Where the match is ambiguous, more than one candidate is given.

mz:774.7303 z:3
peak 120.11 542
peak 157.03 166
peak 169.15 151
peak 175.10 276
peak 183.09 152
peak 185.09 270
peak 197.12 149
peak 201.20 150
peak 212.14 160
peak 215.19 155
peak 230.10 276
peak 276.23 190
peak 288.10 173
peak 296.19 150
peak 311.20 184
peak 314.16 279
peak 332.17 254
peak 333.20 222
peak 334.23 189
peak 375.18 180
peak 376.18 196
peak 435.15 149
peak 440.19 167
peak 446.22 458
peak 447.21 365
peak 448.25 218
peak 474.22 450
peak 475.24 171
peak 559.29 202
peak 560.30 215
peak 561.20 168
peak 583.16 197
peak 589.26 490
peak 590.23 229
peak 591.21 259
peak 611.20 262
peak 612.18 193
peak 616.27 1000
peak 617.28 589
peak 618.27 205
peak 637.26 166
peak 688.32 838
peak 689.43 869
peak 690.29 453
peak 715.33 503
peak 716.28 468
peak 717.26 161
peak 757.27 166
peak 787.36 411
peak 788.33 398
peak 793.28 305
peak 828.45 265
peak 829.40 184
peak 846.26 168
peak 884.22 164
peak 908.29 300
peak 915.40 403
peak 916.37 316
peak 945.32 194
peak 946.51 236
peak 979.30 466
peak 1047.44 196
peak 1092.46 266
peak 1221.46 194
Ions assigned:
ion	m/z
y1+ +R	175.10
y2+ +T	276.23
y3+ +V	375.18
y4+ +V	474.22
y5+ +D	589.26
y6+ +V	688.32
y7+ +V	787.36
y8+ +Q	915.40
y12++	689.43
y19++	1047.44
b3+ +IDM(+15.99)	376.18
b5+ +AL	560.30
b8+ +TQG	846.26
b9+ +V	945.32
y1-H2O+	157.03
imm F	120.11
y4+ isotope	475.24
y5+ isotope	590.23
Matches:
1) IDM(+15.99)ALTQGVPSFMQVVDVVTR, very high, 99%
Modifications: oxidation on M3 | Monoisotopic mass: 2321.1759 Da | Precursor mass error: -3.0 ppm | Bonds covered: 13 of 20 | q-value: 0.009 | Stretches of unproven order: I1-D2, A4-L5, T6-G8, P10-M13

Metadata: Taxon: Salmonella phage SPN3US. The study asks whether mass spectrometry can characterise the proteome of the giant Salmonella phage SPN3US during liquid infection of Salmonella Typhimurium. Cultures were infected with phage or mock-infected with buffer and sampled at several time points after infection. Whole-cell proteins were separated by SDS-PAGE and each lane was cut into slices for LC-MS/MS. Sample details: material: cells; medium: M9CA medium with glucose. The protein sample was treated with trypsin for digestion. Instrument | Orbitrap Fusion Lumos. Fragments were measured at unit resolution, so match them within 0.5 m/z.